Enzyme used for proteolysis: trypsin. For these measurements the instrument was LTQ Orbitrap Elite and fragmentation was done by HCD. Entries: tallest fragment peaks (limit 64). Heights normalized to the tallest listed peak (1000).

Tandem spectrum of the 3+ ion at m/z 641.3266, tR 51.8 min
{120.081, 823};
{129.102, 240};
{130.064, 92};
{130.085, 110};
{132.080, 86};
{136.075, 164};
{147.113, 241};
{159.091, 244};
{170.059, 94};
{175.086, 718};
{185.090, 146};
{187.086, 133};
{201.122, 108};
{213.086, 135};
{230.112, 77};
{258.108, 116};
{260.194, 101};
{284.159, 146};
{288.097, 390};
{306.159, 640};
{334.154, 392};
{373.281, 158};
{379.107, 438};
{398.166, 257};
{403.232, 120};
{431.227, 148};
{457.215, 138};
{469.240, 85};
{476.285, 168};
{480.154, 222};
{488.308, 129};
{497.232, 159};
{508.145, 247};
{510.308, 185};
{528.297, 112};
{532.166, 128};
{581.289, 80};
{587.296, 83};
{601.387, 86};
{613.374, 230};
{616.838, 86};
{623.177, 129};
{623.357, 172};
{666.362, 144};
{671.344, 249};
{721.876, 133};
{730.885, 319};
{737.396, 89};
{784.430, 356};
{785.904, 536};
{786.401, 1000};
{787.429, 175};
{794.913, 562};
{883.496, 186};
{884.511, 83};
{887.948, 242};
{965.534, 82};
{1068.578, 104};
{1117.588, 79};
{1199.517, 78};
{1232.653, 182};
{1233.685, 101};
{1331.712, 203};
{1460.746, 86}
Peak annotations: 147.113 y1 +K; 260.194 y2 +L; 373.281 y3 +L; 488.308 y4 +D; 601.387 y5 +I; 1232.653 y10; 616.838 y10(2+); 1331.712 y11 +V; 666.362 y11(2+); 1460.746 y12 +E; 730.885 y12(2+); 794.913 y13(2+) +Q; 887.948 y14(2+) +W; 334.154 b2 +FW; 129.102 y1-H2O; 130.085 y1-NH3; 721.876 y12-H2O(2+); 785.904 y13-H2O(2+); 786.401 y13-NH3(2+); 306.159 a2; 230.112 int(QE-CO); 258.108 int(QE); 120.081 imm. F; 159.091 imm. W
Peptide call: FWQEVDSDKWIDLLK 99%
PTMs: none
Precursor mass error: -2.2 ppm
Share of listed intensity explained: 50%
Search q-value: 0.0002
Neutral mass: 1920.958 Da